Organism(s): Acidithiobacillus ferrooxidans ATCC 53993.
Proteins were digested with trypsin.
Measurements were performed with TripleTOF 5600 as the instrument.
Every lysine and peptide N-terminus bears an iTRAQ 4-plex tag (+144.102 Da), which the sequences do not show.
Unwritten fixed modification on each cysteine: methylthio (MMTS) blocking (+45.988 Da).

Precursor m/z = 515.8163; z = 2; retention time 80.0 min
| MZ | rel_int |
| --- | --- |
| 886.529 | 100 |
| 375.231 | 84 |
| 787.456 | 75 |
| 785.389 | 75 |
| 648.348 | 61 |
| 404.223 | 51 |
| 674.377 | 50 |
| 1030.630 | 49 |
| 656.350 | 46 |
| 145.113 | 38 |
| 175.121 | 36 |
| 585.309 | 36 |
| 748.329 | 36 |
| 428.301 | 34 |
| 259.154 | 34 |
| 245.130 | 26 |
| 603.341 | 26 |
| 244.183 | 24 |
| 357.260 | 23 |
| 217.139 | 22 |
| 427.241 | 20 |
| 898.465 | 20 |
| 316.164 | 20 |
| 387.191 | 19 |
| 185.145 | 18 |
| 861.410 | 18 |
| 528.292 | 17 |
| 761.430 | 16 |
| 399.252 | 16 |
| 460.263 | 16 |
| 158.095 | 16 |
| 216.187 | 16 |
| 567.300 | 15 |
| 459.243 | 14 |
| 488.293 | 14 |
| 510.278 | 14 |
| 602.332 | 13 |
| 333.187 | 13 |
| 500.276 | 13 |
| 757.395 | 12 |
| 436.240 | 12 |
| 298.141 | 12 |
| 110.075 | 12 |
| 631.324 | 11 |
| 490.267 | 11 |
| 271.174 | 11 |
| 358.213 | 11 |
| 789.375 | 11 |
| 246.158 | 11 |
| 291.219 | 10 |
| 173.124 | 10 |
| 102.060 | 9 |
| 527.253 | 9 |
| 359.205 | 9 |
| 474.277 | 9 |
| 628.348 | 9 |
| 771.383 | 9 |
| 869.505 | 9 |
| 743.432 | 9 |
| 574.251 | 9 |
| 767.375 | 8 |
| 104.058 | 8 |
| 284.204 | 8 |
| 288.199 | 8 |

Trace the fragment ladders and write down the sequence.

The precursor m/z of 515.8163 at charge 2+ translates to a neutral mass of 1029.618 Da.

Series: y; read from: C-terminus; start: water plus a proton (19.018):
y1 175.121: +156.103 = R
y2 288.199: +113.078 = L/I
y3 375.231: +87.032 = S
y4 490.267: +115.036 = D
y5 603.341: +113.074 = L/I
y6 674.377: +71.036 = A
y7 787.456: +113.079 = L/I
From the last y ion up to MH+: 243.17 = V with the terminal +144.10

In the b series, reading runs from the N-terminus and begins at a proton (1.007):
b2 357.260: +356.253 = a gap that fits L/I + V, after taking off the terminal +144.10 (order open)
b3 428.301: +71.041 = A
b? 743.432: +315.131 = a gap that fits E + W (order open)
Remainder from the last b ion to MH+ minus water: 269.18 = a gap that fits L/I + R (order open)

The peptide in the match is VIAIDSLR, at 1029.630 Da by calculation. The masses do not tell L from I, so that choice is not read from the ladders.

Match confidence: 99%
Identified fragments: 175.121 y1; 288.199 y2; 375.231 y3; 490.267 y4; 603.341 y5; 674.377 y6; 787.456 y7; 357.260 b2; 428.301 b3; 743.432 b6; 158.095 y1-NH3; 271.174 y2-NH3; 358.213 y3-NH3; 216.187 a1; 1030.630 p